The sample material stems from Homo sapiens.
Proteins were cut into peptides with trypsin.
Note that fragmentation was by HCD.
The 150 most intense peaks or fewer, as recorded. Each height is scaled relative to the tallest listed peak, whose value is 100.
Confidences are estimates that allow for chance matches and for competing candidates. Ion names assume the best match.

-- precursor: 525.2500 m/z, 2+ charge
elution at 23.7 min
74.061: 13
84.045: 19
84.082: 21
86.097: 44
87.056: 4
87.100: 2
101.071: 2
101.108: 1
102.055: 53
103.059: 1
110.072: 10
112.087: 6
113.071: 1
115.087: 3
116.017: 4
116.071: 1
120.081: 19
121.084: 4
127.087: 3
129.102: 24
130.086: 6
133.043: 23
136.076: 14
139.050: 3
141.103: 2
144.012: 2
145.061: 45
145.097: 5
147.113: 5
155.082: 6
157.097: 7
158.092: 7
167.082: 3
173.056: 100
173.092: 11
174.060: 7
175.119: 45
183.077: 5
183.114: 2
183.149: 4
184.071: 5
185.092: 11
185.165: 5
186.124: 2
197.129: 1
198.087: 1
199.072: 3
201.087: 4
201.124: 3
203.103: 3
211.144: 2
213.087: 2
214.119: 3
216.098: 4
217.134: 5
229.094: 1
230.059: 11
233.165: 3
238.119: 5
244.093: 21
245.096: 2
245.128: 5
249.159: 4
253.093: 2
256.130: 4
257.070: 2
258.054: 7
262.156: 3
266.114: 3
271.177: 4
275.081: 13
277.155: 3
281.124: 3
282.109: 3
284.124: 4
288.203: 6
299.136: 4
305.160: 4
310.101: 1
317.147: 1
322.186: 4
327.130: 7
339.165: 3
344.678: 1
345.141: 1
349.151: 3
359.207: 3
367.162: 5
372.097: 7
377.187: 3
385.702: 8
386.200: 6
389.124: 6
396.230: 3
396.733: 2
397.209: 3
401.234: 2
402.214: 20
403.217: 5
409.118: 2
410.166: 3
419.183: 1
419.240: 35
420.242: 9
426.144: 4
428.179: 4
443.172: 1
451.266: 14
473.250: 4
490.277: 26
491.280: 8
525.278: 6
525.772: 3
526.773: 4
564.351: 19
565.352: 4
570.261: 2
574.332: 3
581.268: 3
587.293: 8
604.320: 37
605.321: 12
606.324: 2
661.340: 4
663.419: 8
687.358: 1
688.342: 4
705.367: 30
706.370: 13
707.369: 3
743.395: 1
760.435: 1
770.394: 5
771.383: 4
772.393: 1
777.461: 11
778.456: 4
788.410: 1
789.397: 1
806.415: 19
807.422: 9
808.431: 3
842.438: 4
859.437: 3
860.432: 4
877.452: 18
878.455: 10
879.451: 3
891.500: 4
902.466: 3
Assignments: [(74.061, "imm T"), (84.045, "imm E-H2O"), (87.056, "imm N"), (102.055, "imm E"), (103.059, "imm E M+1"), (112.087, "imm R-NH3"), (120.081, "imm F"), (121.084, "imm F M+1"), (145.061, "a1"), (145.097, "internal AT-CO"), (155.082, "internal AT-H2O"), (158.092, "y1-NH3"), (173.056, "b1"), (173.092, "internal AT"), (174.060, "b1 M+1"), (175.119, "y1"), (185.092, "internal TT-H2O"), (203.103, "internal TT"), (216.098, "a2"), (217.134, "internal PF-CO"), (244.093, "b2"), (245.096, "b2 M+1"), (245.128, "internal PF"), (305.160, "y2-NH3"), (317.147, "a3"), (322.186, "y2"), (327.130, "b3-H2O"), (344.678, "y6-NH3(2+)"), (345.141, "b3"), (402.214, "y3-NH3"), (403.217, "y3-NH3 M+1"), (419.240, "y3"), (420.242, "y3 M+1"), (428.179, "b4-H2O"), (473.250, "y4-NH3"), (490.277, "y4"), (491.280, "y4 M+1"), (587.293, "y5-NH3"), (604.320, "y5"), (605.321, "y5 M+1"), (606.324, "y5 M+2"), (687.358, "y6-H2O"), (688.342, "y6-NH3"), (705.367, "y6"), (706.370, "y6 M+1"), (707.369, "y6 M+2"), (788.410, "y7-H2O"), (806.415, "y7"), (807.422, "y7 M+1"), (808.431, "y7 M+2"), (859.437, "y8-H2O"), (860.432, "y8-NH3"), (877.452, "y8"), (878.455, "y8 M+1"), (879.451, "y8 M+2")]
Potential peptides:
#1 [Carbamyl]-EATTNAPFR 90%
Modifications: carbamylation on the N-terminus
Elemental formula: C44H68N14O16
Theoretical neutral mass: 1048.4938 Da
Mass error: -7.9 ppm
Explained intensity: 59%
Bonds covered: 8 of 8
Observed mass: 1048.485 Da
Residues whose order the peaks leave open: none